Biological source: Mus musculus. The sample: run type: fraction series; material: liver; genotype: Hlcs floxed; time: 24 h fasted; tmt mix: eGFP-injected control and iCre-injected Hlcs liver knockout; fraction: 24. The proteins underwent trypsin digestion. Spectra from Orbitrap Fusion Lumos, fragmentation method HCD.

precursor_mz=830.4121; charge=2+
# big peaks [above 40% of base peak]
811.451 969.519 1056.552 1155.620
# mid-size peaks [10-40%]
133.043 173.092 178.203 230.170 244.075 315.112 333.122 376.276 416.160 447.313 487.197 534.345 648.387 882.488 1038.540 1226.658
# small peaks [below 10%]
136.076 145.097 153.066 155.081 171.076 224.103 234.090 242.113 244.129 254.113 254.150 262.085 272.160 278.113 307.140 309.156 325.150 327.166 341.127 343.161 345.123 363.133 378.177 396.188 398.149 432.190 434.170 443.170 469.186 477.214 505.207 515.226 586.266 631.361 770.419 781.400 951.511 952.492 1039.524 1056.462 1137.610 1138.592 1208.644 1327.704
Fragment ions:
376.28,y1
447.31,y2
534.35,y3
648.39,y4
811.45,y5
882.49,y6
969.52,y7
1056.55,y8
1155.62,y9
1226.66,y10
1327.70,y11
173.09,b2
333.12,b3
434.17,b4
505.21,b5
631.36,y4-NH3
951.51,y7-H2O
952.49,y7-NH3
1038.54,y8-H2O
1039.52,y8-NH3
1137.61,y9-H2O
1138.59,y9-NH3
1208.64,y10-H2O
155.08,b2-H2O
315.11,b3-H2O
416.16,b4-H2O
487.20,b5-H2O
586.27,b6-H2O
145.10,a2
477.21,a5
234.09,internal TC(cam)-CO
244.08,internal TC(cam)-H2O
254.15,internal TAV-H2O
262.09,internal TC(cam)
272.16,internal TAV
278.11,internal YN
345.12,internal TC(cam)T-H2O
363.13,internal TC(cam)T
432.19,internal C(cam)TAV
133.04,imm C(cam)
136.08,imm Y
230.17,intact tag
Best candidate: ATC(cam)TAVSSAYNSAK(tmt)
P(correct): 0.99
Alternatives: n/a
PTMs: carbamidomethylation on C3 and a TMT 6/10/11-plex tag on K14; Theoretical neutral mass: 1658.8137 Da; Intensity explained: 84%; Protein's organism: Mus musculus; Neutral mass: 1658.810 Da